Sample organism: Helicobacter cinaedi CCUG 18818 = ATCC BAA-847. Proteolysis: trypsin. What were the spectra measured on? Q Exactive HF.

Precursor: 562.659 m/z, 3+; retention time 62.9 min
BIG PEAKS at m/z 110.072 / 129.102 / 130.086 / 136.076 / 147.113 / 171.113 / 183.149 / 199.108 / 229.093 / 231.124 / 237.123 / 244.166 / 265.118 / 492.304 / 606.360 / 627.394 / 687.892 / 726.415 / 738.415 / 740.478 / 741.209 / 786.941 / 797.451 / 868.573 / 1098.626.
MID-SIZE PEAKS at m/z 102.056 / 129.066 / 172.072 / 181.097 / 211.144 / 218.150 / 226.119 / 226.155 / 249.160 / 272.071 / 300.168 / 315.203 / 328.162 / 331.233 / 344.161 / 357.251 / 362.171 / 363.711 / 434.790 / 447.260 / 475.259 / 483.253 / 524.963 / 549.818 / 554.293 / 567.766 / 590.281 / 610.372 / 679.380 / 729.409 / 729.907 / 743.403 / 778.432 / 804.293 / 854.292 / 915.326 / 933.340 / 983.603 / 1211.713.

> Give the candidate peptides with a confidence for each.
* IPTYIDDKINRPIK, probability 99%

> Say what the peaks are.
y1 at 147.11 | y3 at 357.25 | y5 at 627.39 | y6 at 740.48 | y7 at 868.57 | y7^2 at 434.79 | y8 at 983.60 | y8^2 at 492.30 | y9 at 1098.63 | y9^2 at 549.82 | y10 at 1211.71 | y10^2 at 606.36 | y11^2 at 687.89 | y12^2 at 738.42 | y13^2 at 786.94 | y13^3 at 524.96 | b2 at 211.14 | b4 at 475.26 | y1-H2O at 129.10 | y1-NH3 at 130.09 | y5-NH3 at 610.37 | y11-NH3^2 at 679.38 | y12-H2O^2 at 729.41 | y12-NH3^2 at 729.91 | y13-NH3^2 at 778.43 | a2 at 183.15 | a4 at 447.26 | int. PT-CO at 171.11 | int. PT-H2O at 181.10 | int. PT at 199.11 | int. TY-CO at 237.12 | int. TY at 265.12 | int. PTY-H2O at 344.16 | int. PTY at 362.17 | int. PTYID at 590.28 | Y immonium at 136.08